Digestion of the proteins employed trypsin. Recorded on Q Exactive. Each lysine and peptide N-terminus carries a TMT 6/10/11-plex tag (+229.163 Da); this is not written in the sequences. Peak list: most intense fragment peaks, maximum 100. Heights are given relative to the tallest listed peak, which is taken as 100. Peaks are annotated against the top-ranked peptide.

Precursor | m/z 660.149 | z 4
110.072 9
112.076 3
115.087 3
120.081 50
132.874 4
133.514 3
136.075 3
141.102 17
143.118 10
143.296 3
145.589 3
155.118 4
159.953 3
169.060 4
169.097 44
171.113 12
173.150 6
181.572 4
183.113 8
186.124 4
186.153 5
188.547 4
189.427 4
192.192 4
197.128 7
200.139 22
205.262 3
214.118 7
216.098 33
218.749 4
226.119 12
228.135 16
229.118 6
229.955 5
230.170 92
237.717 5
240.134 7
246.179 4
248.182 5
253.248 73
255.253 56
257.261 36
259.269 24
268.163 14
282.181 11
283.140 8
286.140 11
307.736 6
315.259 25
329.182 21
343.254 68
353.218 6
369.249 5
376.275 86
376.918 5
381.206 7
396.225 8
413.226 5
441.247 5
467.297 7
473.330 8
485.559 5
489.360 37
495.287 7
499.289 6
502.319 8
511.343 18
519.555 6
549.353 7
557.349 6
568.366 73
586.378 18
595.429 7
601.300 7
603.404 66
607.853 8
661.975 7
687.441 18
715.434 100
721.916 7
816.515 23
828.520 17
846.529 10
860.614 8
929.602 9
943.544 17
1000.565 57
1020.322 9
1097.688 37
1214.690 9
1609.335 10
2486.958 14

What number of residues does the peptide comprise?
22 amino acid residues.

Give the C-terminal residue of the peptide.
Lysine, i.e. K.

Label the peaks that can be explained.
120.081 (immonium F); 141.102 (PA-CO internal); 143.118 (GI-CO internal); 169.097 (PA internal); 171.113 (GI internal); 186.124 (VN-CO internal); 197.128 (VP internal); 200.139 (NI-CO internal); 214.118 (VN internal); 216.098 (TN internal); 226.119 (PAG internal); 228.135 (NI internal); 229.118 (LD internal); 230.170 (intact tag); 282.181 (PAL internal); 286.140 (LDG internal); 315.259 (a1); 329.182 (ITN internal); 343.254 (b1); 376.275 (y1); 396.225 (PALGG internal); 489.360 (y2); 511.343 (b3); 549.353 (y9 2+); 568.366 (b4); 586.378 (y3-NH3); 601.300 (PAGFLD internal); 603.404 (y3); 687.441 (a5); 715.434 (b5); 816.515 (y6); 828.520 (b6); 929.602 (y7); 943.544 (b7); 1000.565 (b8); 1097.688 (y9); 1214.690 (b10)

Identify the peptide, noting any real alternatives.
IPAGFLDGITNIVPALGGVNLK
Probability correct: 99%

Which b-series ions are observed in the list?
b1, b3, b4, b5, b6, b7, b8 and b10.